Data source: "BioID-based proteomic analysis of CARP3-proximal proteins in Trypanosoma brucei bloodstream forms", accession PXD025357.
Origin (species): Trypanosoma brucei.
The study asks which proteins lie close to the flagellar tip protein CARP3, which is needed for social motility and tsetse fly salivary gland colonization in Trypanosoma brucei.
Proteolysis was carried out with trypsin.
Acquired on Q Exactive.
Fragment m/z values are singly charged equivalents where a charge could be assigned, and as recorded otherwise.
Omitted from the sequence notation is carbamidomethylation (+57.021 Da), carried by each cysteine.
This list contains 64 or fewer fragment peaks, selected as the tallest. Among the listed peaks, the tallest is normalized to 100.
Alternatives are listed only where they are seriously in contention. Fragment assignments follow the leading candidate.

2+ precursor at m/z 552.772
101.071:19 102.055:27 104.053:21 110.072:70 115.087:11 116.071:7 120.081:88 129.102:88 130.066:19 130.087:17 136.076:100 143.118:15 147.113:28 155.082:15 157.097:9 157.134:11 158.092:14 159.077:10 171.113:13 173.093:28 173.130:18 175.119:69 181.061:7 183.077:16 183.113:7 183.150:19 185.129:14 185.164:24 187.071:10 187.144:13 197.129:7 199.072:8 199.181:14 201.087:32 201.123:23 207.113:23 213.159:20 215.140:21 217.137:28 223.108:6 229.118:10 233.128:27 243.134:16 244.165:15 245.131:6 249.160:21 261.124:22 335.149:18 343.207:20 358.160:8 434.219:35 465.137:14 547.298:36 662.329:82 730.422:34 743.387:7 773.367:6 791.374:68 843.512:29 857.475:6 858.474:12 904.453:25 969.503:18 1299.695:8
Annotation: 175.12 = y1 | 335.15 = y2 | 434.22 = y3 | 547.30 = y4 | 662.33 = y5 | 791.37 = y6 | 904.45 = y7 | 201.09 = b2 | 158.09 = y1-NH3 | 773.37 = y6-H2O | 183.08 = b2-H2O | 102.06 = a1 | 173.09 = a2 | 358.16 = int LED
Proposed sequence: EALEDIVCR
Confidence: confident, 99%
Molecular formula: C45H77N13O17S
Backbone bonds with an ion: 7 of 8
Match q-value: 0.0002
Protein's organism: Trypanosoma brucei
Neutral mass: 1103.529 Da
Residues the ladder does not order: E1-A2